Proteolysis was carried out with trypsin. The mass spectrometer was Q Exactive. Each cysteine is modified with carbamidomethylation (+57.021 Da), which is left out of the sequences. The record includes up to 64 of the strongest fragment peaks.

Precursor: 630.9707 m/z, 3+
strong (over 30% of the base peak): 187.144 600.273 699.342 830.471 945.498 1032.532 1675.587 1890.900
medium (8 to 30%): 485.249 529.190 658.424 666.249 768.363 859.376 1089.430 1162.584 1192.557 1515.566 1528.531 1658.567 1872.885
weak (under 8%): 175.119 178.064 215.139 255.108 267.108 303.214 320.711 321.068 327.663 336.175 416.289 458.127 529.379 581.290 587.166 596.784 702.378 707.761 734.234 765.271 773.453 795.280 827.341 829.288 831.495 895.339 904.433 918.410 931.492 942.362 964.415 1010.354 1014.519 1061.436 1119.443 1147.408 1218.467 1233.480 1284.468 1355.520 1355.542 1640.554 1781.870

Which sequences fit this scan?
DRVNDVCSN[Deamidated]GDELIRK (0.99)

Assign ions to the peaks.
255.108 (b2-17) | 303.214 (y2) | 320.711 (y5-18^2) | 485.249 (b4) | 529.379 (y4) | 596.784 (y10^2) | 600.273 (b5) | 658.424 (y5) | 699.342 (b6) | 773.453 (y6) | 830.471 (y7) | 859.376 (b7) | 945.498 (y8) | 1014.519 (y9-18) | 1032.532 (y9) | 1061.436 (b9) | 1192.557 (y10) | 1233.480 (b11) | 1890.900 (precursor)

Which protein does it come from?
Spectrin alpha chain, non-erythrocytic 1-like (LOC113064086, A0A6P6M168, Carassius auratus), residues 790 to 805 (shared; other genes: 1).

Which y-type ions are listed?
y2, y4, y5, y6, y7, y8, y9 and y10.